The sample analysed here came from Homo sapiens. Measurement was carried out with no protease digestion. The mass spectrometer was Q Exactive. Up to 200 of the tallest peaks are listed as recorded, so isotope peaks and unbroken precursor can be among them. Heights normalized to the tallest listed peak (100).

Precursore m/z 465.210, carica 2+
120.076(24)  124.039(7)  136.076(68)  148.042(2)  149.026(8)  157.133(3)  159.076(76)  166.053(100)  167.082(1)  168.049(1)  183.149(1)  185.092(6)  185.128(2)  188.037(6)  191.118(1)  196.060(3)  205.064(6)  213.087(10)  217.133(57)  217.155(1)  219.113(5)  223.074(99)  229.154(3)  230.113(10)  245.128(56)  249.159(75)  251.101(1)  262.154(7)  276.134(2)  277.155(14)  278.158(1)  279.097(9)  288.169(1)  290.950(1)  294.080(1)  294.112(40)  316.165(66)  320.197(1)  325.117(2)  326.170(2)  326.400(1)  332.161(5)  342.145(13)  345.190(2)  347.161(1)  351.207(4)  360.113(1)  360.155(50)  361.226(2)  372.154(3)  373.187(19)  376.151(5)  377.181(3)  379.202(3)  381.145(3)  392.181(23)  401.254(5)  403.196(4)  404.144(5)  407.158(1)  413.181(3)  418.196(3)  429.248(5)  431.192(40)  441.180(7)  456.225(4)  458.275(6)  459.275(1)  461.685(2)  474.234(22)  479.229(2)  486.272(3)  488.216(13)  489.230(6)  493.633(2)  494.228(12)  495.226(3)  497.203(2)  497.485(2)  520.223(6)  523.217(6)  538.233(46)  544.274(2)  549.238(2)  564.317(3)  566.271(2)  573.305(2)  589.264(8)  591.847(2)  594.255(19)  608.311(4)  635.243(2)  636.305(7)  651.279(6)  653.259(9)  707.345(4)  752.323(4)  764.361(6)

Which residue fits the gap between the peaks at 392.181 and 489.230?
The two peaks differ by 97.049; this matches proline (P), residue mass 97.053.

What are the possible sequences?
IYDPFAGM(+15.99) (confidence 0.99)

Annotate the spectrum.
| m/z | ion |
|---|---|
| 136.076 | immonium Y |
| 148.042 | y1-H2O |
| 159.076 | y2-CH4SO |
| 166.053 | y1 |
| 185.092 | DP-CO internal |
| 191.118 | FA-CO internal |
| 205.064 | y2-H2O |
| 213.087 | DP internal |
| 217.133 | PF-CO internal |
| 219.113 | FA internal |
| 223.074 | y2 |
| 230.113 | y3-CH4SO |
| 245.128 | PF internal |
| 249.159 | a2 |
| 251.101 | YD-CO internal |
| 276.134 | FAG internal |
| 277.155 | b2 |
| 278.158 | b2 13C |
| 279.097 | YD internal |
| 294.112 | y3 |
| 316.165 | PFA internal |
| 360.155 | DPF internal |
| 373.187 | PFAG internal |
| 376.151 | YDP internal |
| 377.181 | y4-CH4SO |
| 392.181 | b3 |
| 431.192 | DPFA internal |
| 441.180 | y4 |
| 474.234 | y5-CH4SO |
| 489.230 | b4 |
| 523.217 | YDPF internal |
| 538.233 | y5 |
| 589.264 | y6-CH4SO |
| 608.311 | a5 |
| 635.243 | y6-H2O |
| 636.305 | b5 |
| 653.259 | y6 |
| 707.345 | b6 |
| 752.323 | y7-CH4SO |
| 764.361 | b7 |

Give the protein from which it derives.
Phosphoinositide 3-kinase adapter protein 1 (PIK3AP1, Q6ZUJ8), residues 593 to 600.

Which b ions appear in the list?
b2, b3, b4, b5, b6 and b7.

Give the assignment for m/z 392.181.
m/z 392.181 is labelled b3, which refers to the first 3 residues (IYD), charge 1+.